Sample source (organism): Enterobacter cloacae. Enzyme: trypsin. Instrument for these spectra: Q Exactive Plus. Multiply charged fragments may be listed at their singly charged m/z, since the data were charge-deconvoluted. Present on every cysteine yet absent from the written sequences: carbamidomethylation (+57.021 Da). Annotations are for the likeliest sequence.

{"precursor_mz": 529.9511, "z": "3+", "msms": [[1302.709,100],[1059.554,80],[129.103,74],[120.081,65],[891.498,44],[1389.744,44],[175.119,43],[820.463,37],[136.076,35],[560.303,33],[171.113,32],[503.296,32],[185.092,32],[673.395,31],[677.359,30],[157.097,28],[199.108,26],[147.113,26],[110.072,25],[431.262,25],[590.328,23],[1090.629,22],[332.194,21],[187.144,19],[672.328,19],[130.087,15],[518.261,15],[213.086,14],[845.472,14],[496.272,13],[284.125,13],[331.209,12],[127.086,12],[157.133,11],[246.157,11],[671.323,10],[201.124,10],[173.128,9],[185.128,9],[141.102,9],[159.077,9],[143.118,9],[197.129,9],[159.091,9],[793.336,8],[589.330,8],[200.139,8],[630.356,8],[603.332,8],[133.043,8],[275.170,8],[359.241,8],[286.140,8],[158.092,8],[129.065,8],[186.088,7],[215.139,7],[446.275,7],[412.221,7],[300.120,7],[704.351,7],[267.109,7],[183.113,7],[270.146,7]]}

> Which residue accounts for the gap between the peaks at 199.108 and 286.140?
The gap amounts to 87.032; the matching residue is serine (S) at residue mass 87.032.

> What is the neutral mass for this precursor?
Neutral mass = 3 × (m/z − 1.00728) = 1586.831 Da.

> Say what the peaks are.
y1 +K at 147.113 | y2 +Q at 275.170 | y3 +G at 332.194 | y4 +V at 431.262 | y5 +E at 560.303 | y6 +I at 673.395 | y7 +F at 820.463 | y8 +A at 891.498 | y10 +AK at 1090.629 | y11++ +D at 603.332 | y12 +P at 1302.709 | y13 +S at 1389.744 | y14+++ +P at 496.272 | b2 +TP at 199.108 | b3 +S at 286.140 | y1-H2O at 129.103 | y1-NH3 at 130.087 | a2 at 171.113 | VG internal at 157.097 | GQ-CO internal at 158.092 | PS internal at 185.092 | GQ internal at 186.088 | AK internal at 200.139 | PD internal at 213.086 | PDA internal at 284.125 | SPD internal at 300.120 | PDAK internal at 412.221 | imm F at 120.081

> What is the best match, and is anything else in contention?
- TPSPDAKAFIEVGQK (prob. 99%)